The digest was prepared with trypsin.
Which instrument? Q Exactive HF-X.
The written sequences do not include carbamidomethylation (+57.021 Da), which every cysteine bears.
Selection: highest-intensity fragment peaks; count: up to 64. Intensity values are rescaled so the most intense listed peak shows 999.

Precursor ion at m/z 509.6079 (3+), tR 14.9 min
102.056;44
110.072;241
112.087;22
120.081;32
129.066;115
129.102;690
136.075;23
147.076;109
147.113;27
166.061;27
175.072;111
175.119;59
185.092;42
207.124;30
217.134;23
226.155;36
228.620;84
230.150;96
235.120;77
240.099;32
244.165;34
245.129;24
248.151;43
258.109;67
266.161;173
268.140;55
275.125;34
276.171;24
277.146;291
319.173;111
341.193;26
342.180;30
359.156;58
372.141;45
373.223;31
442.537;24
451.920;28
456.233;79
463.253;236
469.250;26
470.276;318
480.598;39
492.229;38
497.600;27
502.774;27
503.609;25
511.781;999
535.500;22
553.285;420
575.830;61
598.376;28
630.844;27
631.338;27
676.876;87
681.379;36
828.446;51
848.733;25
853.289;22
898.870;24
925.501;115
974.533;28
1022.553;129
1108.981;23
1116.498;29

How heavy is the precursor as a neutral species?
From (m/z − 1.00728) × 3 we get 1525.802 Da.

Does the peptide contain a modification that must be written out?
No, none.

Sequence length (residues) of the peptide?
The peptide has 14 residues.

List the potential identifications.
SSTTKPPFKPHGSR - very high

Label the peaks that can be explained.
511.781 (y9++); 553.285 (y5); 470.276 (internal-KPPF); 277.146 (y5++); 110.072 (immonium H); 463.253 (y8++); 1022.553 (y9); 925.501 (y8); 175.072 (b2); 319.173 (y3); 147.076 (a2); 230.150 (internal-TK); 676.876 (y12++); 228.620 (y4++); 456.233 (y4); 235.120 (internal-PH); 258.109 (b3-H2O); 575.830 (y10++); 175.119 (y1); 359.156 (b4-H2O); 268.140 (y5-H2O++); 828.446 (y7); 480.598 (y13+++); 226.155 (internal-KP); 681.379 (y6); 120.081 (immonium F); 373.223 (internal-PFK); 342.180 (internal-PPF); 207.124 (internal-PH-CO); 974.533 (b9); 502.774 (y9-H2O++); 341.193 (y6++); 503.609 (p-H2O+++); 245.129 (internal-PF); 276.171 (internal-FK); 217.134 (internal-PF-CO); 112.087 (immonium R-NH3)